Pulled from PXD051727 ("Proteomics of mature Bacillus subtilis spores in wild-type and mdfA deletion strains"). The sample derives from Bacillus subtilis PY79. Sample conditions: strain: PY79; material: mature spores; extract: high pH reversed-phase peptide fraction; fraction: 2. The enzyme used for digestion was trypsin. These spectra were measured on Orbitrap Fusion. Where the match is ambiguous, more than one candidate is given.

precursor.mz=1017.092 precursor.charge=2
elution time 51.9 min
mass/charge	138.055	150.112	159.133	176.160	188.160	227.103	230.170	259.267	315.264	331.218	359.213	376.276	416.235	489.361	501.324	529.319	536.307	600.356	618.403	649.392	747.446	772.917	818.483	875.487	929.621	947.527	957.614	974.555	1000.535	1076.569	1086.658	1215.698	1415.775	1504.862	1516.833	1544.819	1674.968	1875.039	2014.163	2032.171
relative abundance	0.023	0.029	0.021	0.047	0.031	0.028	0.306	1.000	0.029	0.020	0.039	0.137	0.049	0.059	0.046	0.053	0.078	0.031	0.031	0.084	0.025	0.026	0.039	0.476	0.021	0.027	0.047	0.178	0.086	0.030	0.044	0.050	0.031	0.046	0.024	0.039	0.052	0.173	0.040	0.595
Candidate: [+229.1629]-EGIAK[+229.1629]EEAEELK[+229.1629]
Posterior probability: 99%
Also possible: none found
PTMs: a TMT 6/10/11-plex tag on the N-terminus, a TMT 6/10/11-plex tag on K5 and a TMT 6/10/11-plex tag on K12
Theoretical neutral mass: 2032.1661 Da
Intensity explained: 30%
Backbone bonds with an ion: 11 of 11
Source protein: Large ribosomal subunit protein bL12 (rplL, P02394)
Location: 99-110
Observed mass: 2032.169 Da
Peak assignments: {"230.170": "whole tag", "331.218": "a1", "359.213": "b1", "376.276": "y1", "416.235": "b2", "489.361": "y2", "501.324": "a3", "529.319": "b3", "600.356": "b4", "618.403": "y3", "747.446": "y4", "772.917": "b10^2", "818.483": "y5", "929.621": "a5", "947.527": "y6", "957.614": "b5", "1076.569": "y7", "1086.658": "b6", "1215.698": "b7", "1415.775": "b9", "1504.862": "y9", "1516.833": "a10", "1544.819": "b10", "1674.968": "y11"}